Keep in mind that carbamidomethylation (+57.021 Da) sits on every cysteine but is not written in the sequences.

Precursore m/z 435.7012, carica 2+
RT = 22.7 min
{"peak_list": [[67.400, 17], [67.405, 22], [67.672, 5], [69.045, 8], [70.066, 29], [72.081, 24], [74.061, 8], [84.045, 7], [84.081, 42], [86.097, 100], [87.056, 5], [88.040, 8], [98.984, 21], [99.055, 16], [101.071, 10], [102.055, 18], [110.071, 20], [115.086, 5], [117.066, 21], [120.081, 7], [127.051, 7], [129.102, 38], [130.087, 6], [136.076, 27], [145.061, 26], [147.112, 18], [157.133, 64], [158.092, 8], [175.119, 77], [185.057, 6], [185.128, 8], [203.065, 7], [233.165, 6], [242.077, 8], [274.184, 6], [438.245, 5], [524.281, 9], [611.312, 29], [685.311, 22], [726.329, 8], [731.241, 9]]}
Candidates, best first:
1. GSDSSYVR (confidence 99%)
Modified residues: none
Molecular formula: C35H55N11O15
Calculated mass: 869.3879 Da
Precursor mass error: -0.1 ppm
Matched intensity: 33%
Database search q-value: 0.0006
From protein: Unconventional myosin-IXb (MYO9B, Q13459)
Measured neutral mass: 869.388 Da
Stretches of unproven order: G1-S2, S5-Y6
Peaks accounted for: 175.119 [y1], 611.312 [y5], 136.076 [immonium Y], 145.061 [b2], 72.081 [immonium V], 117.066 [a2], 524.281 [y4], 726.329 [y6], 88.040 [immonium D], 158.092 [y1-NH3], 242.077 [b3-H2O], 127.051 [b2-H2O], 274.184 [y2]

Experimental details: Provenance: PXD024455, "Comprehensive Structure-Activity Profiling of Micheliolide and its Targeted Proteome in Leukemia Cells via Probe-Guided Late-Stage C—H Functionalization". In terms of species, the sample is from Homo sapiens. Conditions of this sample: strain: M9-ENL1; material: cell lysate; extract: neutravidin pull-down with biotinylated micheliolide probe. The peptides result from digestion with trypsin. Spectra from Q Exactive Plus, fragmentation method HCD.